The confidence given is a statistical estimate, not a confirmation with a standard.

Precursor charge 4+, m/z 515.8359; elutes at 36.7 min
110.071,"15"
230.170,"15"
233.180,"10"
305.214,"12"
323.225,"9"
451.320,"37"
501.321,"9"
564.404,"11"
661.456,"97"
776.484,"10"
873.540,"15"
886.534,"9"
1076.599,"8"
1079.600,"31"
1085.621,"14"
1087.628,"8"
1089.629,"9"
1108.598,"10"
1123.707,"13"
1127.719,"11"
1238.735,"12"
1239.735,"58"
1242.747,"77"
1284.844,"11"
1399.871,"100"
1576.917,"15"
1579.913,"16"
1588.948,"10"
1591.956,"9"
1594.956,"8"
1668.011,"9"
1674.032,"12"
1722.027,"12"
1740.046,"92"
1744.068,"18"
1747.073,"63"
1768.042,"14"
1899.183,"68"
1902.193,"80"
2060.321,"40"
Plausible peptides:
  [TMTpro]-K[TMTpro]K[TMTpro]DDPLK[TMTpro], 0.99
Modified residues: a TMTpro tag on the N-terminus, a TMTpro tag on K1, a TMTpro tag on K2 and a TMTpro tag on K7; Molecular formula: C69[13C]28H166N14[15N]8O24; Error: -0.1 ppm; Share of listed intensity explained: 29%; Backbone bonds with an ion: 4 of 6; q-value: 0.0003; Precursor neutral mass: 2059.314 Da; Order taken from the database: K1-D3
Ions assigned:
451.32	y1
564.40	y2
661.46	y3
776.48	y4
1284.84	b3
1399.87	b4
2060.32	precursor
305.21	tag ion

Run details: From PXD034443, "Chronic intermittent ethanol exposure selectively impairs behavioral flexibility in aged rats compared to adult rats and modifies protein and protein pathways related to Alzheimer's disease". The specimen is from Rattus norvegicus. Proteolysis was carried out with trypsin. Instrument | Q Exactive HF.